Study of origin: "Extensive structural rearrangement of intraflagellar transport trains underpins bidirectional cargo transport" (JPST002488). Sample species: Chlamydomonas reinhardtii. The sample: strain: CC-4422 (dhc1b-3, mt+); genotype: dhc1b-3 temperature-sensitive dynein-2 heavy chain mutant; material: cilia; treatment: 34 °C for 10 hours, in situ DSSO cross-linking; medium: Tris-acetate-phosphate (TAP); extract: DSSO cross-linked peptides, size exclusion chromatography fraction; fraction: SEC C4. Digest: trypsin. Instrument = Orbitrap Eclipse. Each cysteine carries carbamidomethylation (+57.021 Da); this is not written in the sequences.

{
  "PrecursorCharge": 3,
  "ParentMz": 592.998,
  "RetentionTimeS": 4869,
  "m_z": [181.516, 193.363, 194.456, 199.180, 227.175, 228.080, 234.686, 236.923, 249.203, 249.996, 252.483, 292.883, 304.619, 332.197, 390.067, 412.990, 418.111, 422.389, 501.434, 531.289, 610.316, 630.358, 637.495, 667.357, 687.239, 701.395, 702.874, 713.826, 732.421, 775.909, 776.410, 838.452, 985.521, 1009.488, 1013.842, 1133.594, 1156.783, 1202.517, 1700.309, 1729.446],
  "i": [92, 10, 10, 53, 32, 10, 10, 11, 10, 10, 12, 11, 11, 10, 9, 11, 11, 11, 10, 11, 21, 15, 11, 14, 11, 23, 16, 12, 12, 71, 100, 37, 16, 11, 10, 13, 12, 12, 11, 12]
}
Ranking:
1) LLFALSFFHAVVQER: very strong
Calculated mass: 1775.9723 Da
Intensity explained: 49%
Bonds covered: 7 of 14
From protein: AAA+ ATPase domain-containing protein (CHLRE_14g627576v5, A0A2K3CYE9)
Species: Chlamydomonas reinhardtii
Residues the ladder does not order: F3-L5, S6-F7, V12-R15
Annotation: a2 = 199.180; b2 = 227.175; internal-LFA = 332.197; y4 = 531.289; y10(2+) = 610.316; y5 = 630.358; y6 = 701.395; y13(2+) = 775.909; y13(2+) 13C = 776.410; y7 = 838.452; y8 = 985.521